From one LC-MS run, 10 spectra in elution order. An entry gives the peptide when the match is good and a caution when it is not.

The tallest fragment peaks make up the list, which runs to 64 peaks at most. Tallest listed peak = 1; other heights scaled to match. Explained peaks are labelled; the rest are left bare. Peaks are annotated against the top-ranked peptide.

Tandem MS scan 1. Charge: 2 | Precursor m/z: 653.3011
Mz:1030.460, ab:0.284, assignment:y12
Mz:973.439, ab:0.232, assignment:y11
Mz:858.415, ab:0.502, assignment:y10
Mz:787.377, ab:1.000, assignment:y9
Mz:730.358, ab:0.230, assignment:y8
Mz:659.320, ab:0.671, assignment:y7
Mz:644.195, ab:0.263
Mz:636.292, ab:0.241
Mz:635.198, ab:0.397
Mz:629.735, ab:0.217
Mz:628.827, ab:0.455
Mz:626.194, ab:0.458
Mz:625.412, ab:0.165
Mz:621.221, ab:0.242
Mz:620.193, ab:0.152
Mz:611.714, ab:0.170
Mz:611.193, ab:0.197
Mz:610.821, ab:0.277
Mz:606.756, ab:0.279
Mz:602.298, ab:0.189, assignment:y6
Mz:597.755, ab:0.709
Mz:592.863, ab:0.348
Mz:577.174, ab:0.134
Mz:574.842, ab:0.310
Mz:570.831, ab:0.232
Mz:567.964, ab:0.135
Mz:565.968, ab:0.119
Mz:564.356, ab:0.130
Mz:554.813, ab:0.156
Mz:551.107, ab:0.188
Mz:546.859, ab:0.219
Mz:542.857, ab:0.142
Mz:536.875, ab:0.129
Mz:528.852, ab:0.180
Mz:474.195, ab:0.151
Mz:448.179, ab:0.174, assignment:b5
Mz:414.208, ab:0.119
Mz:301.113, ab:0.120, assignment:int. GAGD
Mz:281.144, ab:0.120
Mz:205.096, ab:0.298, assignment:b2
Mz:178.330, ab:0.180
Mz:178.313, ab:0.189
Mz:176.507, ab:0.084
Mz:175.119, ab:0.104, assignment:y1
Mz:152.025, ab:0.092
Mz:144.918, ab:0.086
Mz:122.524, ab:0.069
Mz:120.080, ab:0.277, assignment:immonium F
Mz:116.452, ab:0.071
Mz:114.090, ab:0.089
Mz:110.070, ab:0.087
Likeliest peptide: FGAGDAGAGGGQQGR
Est. probability: 99%
Modified residues: none; Theoretical neutral mass: 1304.5858 Da; Matched intensity: 34%; Bond coverage: 9 of 14

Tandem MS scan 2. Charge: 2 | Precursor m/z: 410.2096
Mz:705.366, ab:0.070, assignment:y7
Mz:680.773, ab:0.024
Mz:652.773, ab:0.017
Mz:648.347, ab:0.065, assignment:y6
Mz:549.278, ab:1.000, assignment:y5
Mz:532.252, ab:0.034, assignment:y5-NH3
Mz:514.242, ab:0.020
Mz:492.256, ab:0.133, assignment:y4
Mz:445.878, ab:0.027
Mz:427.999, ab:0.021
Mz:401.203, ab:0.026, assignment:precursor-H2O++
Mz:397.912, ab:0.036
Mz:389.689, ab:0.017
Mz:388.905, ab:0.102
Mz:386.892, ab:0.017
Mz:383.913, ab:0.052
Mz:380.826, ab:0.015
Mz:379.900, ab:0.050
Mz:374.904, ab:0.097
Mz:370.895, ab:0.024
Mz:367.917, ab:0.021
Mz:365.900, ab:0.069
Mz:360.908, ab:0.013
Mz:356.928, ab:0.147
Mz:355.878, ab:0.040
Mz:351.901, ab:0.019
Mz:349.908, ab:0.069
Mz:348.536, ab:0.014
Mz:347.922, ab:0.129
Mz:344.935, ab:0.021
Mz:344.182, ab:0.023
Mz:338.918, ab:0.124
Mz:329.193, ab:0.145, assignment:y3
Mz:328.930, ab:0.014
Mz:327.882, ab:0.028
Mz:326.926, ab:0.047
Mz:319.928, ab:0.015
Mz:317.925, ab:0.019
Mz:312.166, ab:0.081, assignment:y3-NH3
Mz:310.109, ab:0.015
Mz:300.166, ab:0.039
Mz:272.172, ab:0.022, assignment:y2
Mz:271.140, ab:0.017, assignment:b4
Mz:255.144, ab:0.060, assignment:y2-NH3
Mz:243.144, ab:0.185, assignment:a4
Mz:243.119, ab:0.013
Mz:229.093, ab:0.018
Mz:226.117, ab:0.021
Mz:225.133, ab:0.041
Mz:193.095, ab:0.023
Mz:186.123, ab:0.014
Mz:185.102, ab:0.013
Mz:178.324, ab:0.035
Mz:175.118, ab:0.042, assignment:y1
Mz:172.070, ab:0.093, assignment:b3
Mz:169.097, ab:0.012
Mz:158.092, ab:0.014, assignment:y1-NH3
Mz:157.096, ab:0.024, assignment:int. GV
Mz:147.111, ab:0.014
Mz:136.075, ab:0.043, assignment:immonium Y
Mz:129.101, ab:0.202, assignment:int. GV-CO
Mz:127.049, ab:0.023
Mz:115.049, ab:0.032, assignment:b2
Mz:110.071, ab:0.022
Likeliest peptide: GGGVGYGPR
Est. probability: 95%
Modified residues: none; Theoretical neutral mass: 818.4035 Da; Matched intensity: 58%; Bond coverage: 7 of 8

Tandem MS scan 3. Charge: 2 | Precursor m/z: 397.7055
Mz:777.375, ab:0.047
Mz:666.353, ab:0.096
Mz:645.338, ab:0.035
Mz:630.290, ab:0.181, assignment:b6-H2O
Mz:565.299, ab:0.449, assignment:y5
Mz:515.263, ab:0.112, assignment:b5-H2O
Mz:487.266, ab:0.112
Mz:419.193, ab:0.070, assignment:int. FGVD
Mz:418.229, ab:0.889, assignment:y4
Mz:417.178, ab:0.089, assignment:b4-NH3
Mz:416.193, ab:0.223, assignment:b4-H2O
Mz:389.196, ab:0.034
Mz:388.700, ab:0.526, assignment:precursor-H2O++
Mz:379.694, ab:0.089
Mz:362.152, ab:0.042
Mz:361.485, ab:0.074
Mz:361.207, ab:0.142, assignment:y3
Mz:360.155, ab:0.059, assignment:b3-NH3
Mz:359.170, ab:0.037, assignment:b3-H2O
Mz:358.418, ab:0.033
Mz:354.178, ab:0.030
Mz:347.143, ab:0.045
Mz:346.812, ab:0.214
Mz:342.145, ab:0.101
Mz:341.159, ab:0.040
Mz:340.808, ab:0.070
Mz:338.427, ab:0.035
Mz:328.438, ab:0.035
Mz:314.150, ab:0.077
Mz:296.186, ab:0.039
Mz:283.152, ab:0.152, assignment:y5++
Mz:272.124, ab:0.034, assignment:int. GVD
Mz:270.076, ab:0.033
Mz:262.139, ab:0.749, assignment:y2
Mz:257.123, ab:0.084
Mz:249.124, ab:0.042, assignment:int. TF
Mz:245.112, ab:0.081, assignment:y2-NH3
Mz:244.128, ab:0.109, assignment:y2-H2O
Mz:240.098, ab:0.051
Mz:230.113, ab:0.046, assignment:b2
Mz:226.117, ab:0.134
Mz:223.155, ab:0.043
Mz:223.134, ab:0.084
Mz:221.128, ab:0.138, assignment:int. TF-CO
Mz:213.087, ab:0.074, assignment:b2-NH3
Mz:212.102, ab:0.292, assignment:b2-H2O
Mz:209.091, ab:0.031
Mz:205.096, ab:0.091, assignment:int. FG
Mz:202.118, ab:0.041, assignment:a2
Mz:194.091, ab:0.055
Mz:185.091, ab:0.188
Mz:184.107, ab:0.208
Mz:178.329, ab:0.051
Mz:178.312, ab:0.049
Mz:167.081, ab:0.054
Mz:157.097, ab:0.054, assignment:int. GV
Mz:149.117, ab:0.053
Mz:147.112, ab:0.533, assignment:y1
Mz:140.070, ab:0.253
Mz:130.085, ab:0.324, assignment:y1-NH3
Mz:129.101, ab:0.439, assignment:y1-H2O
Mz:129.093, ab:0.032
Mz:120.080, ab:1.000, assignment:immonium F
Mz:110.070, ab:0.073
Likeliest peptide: QTFGVDK
Est. probability: 98%
Modified residues: none; Theoretical neutral mass: 793.3970 Da; Matched intensity: 72%; Bond coverage: 5 of 6

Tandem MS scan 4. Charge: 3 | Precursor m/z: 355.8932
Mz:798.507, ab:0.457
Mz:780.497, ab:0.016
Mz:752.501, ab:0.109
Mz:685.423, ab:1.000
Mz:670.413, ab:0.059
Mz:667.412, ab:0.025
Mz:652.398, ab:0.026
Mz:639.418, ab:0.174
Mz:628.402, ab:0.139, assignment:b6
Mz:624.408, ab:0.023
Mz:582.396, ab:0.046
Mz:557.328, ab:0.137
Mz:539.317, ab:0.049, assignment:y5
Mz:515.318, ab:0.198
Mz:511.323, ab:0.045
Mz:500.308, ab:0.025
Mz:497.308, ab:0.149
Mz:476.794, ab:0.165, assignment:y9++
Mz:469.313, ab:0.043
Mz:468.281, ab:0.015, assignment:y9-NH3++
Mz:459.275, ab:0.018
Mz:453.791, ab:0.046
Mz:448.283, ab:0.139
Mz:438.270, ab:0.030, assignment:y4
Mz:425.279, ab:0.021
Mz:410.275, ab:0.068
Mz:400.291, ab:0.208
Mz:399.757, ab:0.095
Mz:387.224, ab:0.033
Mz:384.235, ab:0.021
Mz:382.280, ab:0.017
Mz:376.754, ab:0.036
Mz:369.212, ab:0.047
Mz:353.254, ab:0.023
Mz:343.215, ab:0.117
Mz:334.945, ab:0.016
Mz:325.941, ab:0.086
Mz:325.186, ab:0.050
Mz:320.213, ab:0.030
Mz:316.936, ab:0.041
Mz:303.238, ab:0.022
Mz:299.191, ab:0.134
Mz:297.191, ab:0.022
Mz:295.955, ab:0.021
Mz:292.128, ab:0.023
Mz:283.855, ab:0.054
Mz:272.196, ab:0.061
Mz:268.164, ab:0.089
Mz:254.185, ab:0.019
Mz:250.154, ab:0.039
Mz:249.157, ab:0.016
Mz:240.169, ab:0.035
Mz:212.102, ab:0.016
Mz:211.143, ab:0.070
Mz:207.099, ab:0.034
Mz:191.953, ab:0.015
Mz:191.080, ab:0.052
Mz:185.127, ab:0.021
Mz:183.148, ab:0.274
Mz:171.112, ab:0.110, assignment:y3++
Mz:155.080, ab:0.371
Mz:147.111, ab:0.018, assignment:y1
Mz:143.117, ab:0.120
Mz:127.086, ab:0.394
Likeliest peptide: IKLATTPPPK
Est. probability: 45%

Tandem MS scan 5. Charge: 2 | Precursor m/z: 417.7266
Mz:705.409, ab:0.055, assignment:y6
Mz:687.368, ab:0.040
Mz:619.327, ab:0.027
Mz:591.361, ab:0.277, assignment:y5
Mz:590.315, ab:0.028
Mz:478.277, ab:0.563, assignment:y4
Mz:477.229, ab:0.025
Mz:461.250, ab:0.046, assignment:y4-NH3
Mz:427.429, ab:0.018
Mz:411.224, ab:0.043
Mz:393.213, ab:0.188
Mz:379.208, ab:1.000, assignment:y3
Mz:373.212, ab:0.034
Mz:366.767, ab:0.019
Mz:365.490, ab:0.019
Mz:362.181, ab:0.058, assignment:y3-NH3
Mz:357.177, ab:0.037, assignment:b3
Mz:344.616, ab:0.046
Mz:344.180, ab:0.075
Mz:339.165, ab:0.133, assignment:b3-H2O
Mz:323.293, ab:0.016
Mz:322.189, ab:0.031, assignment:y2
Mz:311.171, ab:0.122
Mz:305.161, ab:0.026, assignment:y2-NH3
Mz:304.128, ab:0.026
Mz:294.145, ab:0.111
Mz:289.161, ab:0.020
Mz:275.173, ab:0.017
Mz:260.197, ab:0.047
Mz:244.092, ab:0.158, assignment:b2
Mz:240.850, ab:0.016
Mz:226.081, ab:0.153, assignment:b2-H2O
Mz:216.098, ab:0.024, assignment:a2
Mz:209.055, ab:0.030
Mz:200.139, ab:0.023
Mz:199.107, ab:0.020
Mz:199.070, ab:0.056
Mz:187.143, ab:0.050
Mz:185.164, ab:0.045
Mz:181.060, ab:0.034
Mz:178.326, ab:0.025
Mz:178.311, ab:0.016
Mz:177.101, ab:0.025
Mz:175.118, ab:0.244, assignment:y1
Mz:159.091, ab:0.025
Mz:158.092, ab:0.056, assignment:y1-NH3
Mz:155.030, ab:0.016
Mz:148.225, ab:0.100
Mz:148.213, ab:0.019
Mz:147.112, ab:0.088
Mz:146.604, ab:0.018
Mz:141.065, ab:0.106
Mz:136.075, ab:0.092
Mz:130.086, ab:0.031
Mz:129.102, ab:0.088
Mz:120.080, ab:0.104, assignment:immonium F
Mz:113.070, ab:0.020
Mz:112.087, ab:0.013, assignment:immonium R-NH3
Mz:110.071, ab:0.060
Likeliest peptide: ENLVGFR
Est. probability: 95%
Modified residues: none; Theoretical neutral mass: 833.4396 Da; Matched intensity: 61%; Bond coverage: 6 of 6

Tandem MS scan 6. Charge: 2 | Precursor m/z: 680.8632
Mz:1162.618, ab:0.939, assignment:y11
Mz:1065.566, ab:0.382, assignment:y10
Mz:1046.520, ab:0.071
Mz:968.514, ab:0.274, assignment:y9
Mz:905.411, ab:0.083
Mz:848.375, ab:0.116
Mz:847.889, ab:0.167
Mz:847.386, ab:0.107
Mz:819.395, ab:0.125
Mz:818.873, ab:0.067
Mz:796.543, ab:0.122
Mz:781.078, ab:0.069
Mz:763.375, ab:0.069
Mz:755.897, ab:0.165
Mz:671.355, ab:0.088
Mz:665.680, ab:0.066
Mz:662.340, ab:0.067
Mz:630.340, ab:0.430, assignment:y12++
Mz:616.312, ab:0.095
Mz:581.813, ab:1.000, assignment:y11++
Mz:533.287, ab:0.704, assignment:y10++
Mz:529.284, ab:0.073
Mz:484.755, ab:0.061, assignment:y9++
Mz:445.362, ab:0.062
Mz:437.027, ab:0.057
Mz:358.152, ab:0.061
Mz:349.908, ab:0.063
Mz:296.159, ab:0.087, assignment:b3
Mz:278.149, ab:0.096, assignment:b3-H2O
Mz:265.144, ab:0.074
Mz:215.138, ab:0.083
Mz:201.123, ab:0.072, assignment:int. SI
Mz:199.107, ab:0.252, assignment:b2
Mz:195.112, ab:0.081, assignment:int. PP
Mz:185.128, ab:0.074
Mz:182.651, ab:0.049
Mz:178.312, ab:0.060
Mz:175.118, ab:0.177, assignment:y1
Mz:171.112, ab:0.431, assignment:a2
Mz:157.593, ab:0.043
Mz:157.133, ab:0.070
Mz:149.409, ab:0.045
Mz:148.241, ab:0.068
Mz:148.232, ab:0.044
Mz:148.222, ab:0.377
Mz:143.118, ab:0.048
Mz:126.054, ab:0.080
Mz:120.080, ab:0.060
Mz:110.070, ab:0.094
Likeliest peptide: TPPPPSINGPLDR
Est. probability: 95%
Modified residues: none; Theoretical neutral mass: 1359.7147 Da; Matched intensity: 62%; Bond coverage: 5 of 12

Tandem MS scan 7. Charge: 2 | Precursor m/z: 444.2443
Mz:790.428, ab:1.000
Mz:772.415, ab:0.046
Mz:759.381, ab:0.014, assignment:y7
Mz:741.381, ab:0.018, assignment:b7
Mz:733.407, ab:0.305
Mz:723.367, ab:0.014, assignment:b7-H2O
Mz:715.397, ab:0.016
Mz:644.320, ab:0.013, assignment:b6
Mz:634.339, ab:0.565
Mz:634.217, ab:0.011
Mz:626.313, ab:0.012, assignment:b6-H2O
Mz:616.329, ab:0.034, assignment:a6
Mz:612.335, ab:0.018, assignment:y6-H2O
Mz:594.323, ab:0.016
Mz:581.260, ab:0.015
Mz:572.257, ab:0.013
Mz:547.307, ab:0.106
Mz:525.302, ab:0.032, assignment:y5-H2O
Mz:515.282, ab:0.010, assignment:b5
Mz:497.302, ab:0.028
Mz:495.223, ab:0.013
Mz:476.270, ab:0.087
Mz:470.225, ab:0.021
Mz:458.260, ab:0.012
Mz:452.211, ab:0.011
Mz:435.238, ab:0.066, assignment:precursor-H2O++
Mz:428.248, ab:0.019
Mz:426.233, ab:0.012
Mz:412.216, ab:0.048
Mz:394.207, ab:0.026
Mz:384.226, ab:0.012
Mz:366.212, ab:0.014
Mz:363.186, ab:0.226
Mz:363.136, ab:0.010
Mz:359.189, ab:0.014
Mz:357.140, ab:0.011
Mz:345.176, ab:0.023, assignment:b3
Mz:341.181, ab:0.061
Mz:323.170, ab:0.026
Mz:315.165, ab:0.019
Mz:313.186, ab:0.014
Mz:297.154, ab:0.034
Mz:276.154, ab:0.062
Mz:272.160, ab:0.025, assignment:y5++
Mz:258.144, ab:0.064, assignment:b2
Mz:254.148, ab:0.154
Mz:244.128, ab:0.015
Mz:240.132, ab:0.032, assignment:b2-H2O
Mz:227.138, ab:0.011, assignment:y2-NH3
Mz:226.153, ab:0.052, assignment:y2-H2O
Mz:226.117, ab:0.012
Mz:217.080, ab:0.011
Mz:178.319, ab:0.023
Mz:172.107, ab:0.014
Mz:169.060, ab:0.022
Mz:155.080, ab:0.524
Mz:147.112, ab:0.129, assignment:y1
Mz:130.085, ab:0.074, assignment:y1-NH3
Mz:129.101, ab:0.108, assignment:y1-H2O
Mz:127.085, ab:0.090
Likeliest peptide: KESAVEPK
Est. probability: 75%

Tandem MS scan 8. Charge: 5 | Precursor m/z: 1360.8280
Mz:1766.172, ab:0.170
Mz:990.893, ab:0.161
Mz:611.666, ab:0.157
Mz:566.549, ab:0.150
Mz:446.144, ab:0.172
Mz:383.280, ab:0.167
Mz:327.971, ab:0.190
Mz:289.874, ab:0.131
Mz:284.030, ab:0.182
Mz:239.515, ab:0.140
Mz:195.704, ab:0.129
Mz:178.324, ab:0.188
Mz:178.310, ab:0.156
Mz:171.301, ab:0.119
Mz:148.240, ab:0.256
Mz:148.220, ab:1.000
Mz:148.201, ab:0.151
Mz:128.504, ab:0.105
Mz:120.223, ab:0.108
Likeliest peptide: none found

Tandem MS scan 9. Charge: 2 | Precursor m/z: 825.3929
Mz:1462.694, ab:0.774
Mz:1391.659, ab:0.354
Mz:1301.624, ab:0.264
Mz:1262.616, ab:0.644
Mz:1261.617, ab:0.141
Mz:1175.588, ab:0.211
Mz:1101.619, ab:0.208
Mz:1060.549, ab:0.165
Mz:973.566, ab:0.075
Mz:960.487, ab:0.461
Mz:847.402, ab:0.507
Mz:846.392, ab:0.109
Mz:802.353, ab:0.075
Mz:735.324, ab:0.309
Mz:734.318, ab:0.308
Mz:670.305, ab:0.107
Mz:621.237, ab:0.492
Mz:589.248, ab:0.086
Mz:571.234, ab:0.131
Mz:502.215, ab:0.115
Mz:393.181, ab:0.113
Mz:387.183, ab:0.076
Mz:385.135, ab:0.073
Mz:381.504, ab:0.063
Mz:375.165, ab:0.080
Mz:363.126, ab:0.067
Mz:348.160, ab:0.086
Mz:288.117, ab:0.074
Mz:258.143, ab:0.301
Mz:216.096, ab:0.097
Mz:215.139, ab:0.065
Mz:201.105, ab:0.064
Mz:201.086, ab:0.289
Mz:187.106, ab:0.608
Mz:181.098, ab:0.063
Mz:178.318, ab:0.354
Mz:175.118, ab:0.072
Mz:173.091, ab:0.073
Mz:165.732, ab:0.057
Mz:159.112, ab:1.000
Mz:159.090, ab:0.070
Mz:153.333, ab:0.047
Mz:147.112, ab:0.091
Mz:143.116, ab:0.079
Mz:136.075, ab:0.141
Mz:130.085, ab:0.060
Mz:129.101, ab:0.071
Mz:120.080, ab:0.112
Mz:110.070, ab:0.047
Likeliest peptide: unassigned

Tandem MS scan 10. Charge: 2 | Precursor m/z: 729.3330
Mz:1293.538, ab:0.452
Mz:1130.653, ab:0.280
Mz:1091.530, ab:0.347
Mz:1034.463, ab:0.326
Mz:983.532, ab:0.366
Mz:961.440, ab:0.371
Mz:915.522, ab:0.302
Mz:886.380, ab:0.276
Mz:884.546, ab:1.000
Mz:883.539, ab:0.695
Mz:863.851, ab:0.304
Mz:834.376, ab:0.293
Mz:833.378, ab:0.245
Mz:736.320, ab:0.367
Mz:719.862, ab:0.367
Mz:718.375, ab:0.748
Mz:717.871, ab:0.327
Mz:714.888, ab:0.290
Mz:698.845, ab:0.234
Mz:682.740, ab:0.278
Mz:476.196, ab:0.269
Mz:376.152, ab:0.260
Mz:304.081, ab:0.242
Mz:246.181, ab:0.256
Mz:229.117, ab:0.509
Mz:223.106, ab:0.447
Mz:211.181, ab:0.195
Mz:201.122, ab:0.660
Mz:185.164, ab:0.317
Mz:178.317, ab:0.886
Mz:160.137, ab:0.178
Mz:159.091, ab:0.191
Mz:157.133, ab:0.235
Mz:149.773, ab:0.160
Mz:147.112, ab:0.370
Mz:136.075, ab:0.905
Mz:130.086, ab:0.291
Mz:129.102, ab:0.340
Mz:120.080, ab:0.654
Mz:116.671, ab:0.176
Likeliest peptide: none found

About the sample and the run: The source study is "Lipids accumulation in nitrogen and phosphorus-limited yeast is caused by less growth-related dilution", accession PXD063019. Species in the dataset: Yarrowia lipolytica and Rhodotorula toruloides. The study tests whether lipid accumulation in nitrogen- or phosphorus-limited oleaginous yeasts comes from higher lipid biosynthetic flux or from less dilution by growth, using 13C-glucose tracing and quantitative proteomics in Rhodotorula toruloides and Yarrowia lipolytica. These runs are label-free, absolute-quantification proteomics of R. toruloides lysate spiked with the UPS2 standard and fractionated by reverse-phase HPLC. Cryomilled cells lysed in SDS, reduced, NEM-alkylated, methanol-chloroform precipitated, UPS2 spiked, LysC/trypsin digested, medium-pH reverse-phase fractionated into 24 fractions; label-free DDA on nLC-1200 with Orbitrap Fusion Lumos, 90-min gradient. Sample details: strain: IFO0880; material: cells; method: label-free data-dependent acquisition, Orbitrap Fusion Lumos. Proteolysis was carried out with trypsin. Fragmentation method: HCD.